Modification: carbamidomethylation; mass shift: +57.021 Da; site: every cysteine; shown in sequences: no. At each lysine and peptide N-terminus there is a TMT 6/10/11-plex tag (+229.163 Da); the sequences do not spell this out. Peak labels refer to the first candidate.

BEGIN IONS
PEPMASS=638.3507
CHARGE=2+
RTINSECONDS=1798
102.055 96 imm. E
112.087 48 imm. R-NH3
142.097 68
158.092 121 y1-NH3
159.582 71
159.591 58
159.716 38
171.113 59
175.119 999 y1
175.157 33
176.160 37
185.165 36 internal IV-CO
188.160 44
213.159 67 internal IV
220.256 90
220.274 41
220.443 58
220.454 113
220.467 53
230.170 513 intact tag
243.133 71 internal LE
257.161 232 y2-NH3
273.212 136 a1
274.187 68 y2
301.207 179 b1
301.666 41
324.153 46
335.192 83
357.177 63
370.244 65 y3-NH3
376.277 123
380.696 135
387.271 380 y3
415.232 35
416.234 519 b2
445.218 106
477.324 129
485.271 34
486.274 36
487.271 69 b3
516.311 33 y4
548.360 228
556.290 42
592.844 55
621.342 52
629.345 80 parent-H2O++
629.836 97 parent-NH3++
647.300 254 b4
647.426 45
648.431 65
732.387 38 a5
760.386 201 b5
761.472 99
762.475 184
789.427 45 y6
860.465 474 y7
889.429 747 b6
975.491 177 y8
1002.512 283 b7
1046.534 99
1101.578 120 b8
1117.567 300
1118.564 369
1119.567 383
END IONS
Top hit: ADACLEIVR (prob. 99%)
Modified residues: only the fixed ones; Mass error: +1.0 ppm; Bond coverage: 8 of 8; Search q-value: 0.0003; From protein: Methylenetetrahydrofolate reductase (metF, A0A6P1ZMM6); Residues: 286-294; Precursor neutral mass: 1274.687 Da; Residues whose order the peaks leave open: none

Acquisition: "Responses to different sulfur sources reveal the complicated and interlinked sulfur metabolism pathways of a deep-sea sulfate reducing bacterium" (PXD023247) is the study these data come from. Sample species: Oceanidesulfovibrio marinus. Sample conditions: run type: fraction series; strain: CS1; material: cells. The peptides come from proteins digested with trypsin. Fragmentation: HCD; instrument: Q Exactive Plus.